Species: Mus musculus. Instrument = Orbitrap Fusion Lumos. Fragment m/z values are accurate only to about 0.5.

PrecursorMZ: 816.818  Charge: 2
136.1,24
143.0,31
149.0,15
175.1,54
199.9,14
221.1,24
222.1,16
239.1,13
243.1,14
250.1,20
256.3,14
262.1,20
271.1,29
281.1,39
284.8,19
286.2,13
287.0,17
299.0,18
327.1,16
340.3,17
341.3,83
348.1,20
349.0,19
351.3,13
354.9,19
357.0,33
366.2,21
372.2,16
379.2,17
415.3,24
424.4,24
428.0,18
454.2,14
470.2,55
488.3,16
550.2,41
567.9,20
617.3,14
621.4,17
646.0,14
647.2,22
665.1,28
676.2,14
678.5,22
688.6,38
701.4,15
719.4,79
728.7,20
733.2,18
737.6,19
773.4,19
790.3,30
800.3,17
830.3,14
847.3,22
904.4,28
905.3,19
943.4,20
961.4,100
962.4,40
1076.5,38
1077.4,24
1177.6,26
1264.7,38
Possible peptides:
- AAQSTDGGGGGGS(ph)NSSSR (prob. 0.75)
- AAQSTDGGGGGGSNS(ph)SSR (prob. 0.20)
- AAQSTDGGGGGGSNSS(ph)SR (prob. 0.05)
The peaks do not settle the modification site.
Species: Mus musculus
Fragment assignments (first sequence):
143.0,b(2)
175.1,y(1)
243.1,a(3)
262.1,y(2)
271.1,b(3)
424.4,y(10)-H3PO4++
550.2,y(5)
790.3,y(9)-H3PO4
847.3,y(10)-H3PO4
904.4,y(11)-H3PO4
905.3,y(11)-H3PO4 iso1
961.4,y(12)-H3PO4
962.4,y(12)-H3PO4 iso1
1076.5,y(13)-H3PO4
1077.4,y(13)-H3PO4 iso1